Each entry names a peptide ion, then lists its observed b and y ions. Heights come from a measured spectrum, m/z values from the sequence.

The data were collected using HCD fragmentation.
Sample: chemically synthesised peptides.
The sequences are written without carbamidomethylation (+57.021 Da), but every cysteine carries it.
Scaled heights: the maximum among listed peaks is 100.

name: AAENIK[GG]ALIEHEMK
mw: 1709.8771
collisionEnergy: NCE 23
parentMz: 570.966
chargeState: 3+
mz_array: [143.081,147.113,272.124,278.153,337.152,386.167,393.694,407.196,450.236,463.259,485.755,499.251,544.255,606.824,663.366,673.297,717.373,720.387,782.893,784.909,786.381,812.426,820.427,899.466,925.510,970.503]
intensity_array: [24,11,4,6,3,4,5,2,3,4,4,10,6,19,16,15,15,40,7,100,14,8,18,4,5,4]
label: ["b2","y1","b3","y2","y5^2","b4","y6^2","y3","y7^2","b8^2","y8^2","b5","y4","y9^2","y10^2","y5","b12^2","y11^2","b13^2","y12^2","y6","b7","y13^2","y7","b8","y8"]

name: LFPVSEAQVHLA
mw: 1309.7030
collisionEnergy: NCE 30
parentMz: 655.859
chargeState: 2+
mz_array: [203.139,261.160,340.198,358.213,439.266,525.783,554.793,567.325,599.317,638.362,767.405,854.437,953.505,1050.558]
intensity_array: [3,14,13,3,4,100,1,3,8,9,6,56,11,31]
label: ["y2","b2","y3","b3","y4","y10^2","b10^2","y5","y11^2","y6","y7","y8","y9","y10"]

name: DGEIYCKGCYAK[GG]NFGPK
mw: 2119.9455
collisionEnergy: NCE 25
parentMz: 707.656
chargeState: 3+
mz_array: [173.056,244.166,301.187,302.098,402.722,415.182,438.240,448.255,519.772,542.215,562.298,578.246,628.298,692.346,772.361,804.436,853.893,875.473,910.435,923.393,974.956,1038.537,1083.423,1255.589,1383.684]
intensity_array: [7,2,3,40,2,8,3,2,3,1,6,2,1,9,30,8,100,8,48,1,5,4,3,4,1]
label: ["b2","y2","y3","b3","y6^2","b4","y7^2","y4","y8^2","b9^2","y5","b5","y10^2","y11^2","y12^2","y6","y13^2","y7","y14^2","b8","y15^2","y8","b9","y10","y11"]

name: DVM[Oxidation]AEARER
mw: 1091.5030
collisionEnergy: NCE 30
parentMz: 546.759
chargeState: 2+
mz_array: [175.119,215.103,266.154,304.162,330.675,362.138,366.193,433.175,439.711,489.245,531.300,562.218,660.342,731.379,878.415,918.399]
intensity_array: [47,22,17,4,4,23,8,8,21,100,19,3,5,10,5,20]
label: ["y1","b2","y4^2","y2","y5^2","b3","y6^2","b4","y7^2","y8^2","y4","b5","y5","y6","y7","b8"]

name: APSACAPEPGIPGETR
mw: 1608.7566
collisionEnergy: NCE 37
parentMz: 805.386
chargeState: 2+
mz_array: [169.097,175.119,256.129,276.167,327.166,413.725,487.197,558.234,559.283,672.367,826.442,955.484,1052.537,1123.574,1283.605,1354.642,1441.674]
intensity_array: [13,12,28,25,10,3,9,4,46,4,94,7,100,28,16,6,9]
label: ["b2","y1","b3","y2","b4","y8^2","b5","b6","y5","y6","y8","y9","y10","y11","y12","y13","y14"]

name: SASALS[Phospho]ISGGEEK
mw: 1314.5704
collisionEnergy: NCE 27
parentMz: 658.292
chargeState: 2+
mz_array: [147.113,159.076,246.108,276.155,317.146,430.230,462.219,500.223,519.241,535.742,579.258,606.273,614.776,719.357,886.355,999.439,1070.477,1157.509]
intensity_array: [14,44,18,10,23,9,6,15,29,8,29,100,4,20,65,21,17,23]
label: ["y1","b2","b3","y2","b4","b5","y4","y9^2","y5","y10^2","y11^2","y6","y12^2","y7","y8","y9","y10","y11"]